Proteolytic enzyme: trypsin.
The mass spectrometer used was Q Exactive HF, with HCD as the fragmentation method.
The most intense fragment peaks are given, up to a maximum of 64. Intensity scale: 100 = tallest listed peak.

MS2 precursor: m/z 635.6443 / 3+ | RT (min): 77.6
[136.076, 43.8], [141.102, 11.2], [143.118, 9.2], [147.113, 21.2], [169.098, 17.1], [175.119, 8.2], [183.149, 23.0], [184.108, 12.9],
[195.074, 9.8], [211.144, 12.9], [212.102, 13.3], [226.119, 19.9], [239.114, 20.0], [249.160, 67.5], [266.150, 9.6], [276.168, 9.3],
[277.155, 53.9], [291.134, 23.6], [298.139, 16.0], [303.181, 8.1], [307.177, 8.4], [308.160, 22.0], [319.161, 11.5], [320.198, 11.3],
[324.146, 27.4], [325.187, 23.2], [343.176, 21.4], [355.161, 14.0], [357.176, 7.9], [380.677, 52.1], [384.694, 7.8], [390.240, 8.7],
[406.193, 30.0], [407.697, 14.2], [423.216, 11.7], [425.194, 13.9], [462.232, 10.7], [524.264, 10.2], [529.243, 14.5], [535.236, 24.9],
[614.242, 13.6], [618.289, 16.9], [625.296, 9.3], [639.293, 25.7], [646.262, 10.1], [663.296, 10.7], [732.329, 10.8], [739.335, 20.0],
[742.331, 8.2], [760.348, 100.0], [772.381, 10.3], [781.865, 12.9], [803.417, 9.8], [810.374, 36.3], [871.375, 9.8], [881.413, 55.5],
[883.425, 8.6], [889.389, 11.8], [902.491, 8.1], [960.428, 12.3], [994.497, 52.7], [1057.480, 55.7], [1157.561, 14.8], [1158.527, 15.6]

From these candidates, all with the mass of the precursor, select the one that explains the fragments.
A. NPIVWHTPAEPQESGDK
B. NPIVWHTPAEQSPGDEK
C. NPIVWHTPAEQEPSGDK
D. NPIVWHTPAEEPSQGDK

(A)

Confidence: 99%
Fragment annotation:
147.113 → y_1 +K
319.161 → y_3 +GD
406.193 → y_4 +S
535.236 → y_5 +E
663.296 → y_6 +Q
760.348 → y_7 +P
380.677 → y_7++
889.389 → y_8 +E
960.428 → y_9 +A
1057.480 → y_10 +P
529.243 → y_10++
1158.527 → y_11 +T
212.102 → b_2 +NP
325.187 → b_3 +I
646.262 → y_6-NH3
742.331 → y_7-H2O
871.375 → y_8-H2O
639.293 → y_12-H2O++
732.329 → y_13-H2O++
781.865 → y_14-H2O++
195.074 → b_2-NH3
307.177 → b_3-H2O
308.160 → b_3-NH3
184.108 → a_2
141.102 → internal-PA-CO
169.098 → internal-PA
183.149 → internal-PI-CO
211.144 → internal-PI
226.119 → internal-PQ
239.114 → internal-HT
298.139 → internal-PAE
324.146 → internal-WH
355.161 → internal-EPQ
423.216 → internal-VWH
425.194 → internal-WHT
524.264 → internal-VWHT
614.242 → internal-PQESGD